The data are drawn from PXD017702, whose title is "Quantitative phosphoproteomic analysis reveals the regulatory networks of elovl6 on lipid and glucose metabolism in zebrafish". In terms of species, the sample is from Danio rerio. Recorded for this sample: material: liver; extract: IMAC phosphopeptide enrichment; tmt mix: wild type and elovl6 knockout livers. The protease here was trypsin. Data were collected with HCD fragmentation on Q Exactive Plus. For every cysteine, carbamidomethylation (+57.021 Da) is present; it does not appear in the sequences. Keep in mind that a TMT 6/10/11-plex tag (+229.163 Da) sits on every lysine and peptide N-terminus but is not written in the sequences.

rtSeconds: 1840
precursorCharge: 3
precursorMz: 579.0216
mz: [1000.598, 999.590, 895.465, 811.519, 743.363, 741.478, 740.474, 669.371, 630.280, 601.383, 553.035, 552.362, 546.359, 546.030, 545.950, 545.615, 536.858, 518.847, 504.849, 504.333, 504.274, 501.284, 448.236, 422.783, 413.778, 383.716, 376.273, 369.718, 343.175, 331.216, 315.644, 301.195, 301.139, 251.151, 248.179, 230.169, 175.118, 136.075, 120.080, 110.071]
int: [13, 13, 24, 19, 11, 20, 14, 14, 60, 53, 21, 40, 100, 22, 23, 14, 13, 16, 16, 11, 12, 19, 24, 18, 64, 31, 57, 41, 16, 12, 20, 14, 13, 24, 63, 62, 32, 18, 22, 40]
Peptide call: GKIS(ph)PLPQK
Match probability: 99%
Elemental formula: C68[13C]12H139N15[15N]3O21P
Mass error: +0.9 ppm
Protein: Msx2-interacting protein (si:ch1073-335m2.2, F1Q618)
Organism: Danio rerio
Neutral mass: 1734.043 Da
Peak assignments:
230.169,cleaved tag
301.195,y3(2+)
376.273,y1
413.778,b4-H3PO4(2+)
504.333,y2
518.847,b6-H3PO4(2+)
546.359,precursor-H3PO4(3+)
601.383,y3
811.519,y5